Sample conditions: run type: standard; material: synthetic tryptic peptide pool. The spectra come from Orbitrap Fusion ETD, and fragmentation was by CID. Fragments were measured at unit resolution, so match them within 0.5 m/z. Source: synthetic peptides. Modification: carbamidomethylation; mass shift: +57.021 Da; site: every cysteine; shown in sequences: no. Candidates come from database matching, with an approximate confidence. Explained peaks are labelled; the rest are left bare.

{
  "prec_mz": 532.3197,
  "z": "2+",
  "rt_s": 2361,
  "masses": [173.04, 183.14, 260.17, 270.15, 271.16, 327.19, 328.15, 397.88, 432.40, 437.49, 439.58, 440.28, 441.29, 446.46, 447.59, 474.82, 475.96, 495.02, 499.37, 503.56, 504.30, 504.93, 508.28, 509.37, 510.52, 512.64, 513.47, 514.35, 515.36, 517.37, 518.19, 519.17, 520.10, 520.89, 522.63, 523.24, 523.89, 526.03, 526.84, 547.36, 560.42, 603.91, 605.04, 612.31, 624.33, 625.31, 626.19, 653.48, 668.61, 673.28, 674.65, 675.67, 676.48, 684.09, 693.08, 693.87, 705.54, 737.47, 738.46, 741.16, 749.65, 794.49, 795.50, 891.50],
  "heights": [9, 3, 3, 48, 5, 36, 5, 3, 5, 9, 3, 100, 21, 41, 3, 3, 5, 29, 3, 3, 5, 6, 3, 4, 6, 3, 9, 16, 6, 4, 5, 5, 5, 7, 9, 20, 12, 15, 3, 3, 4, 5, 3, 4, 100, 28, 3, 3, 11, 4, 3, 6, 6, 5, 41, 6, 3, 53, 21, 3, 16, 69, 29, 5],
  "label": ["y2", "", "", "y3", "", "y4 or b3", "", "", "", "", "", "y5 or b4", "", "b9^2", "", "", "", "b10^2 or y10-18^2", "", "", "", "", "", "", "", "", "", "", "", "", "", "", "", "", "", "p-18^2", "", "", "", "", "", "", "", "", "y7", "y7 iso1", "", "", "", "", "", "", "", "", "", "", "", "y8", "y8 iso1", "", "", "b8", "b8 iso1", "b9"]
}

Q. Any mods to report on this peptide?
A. No, there is none to report.

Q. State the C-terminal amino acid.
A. Glycine (G)

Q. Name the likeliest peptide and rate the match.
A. GRLLPSLGPPG
Reliability: 99%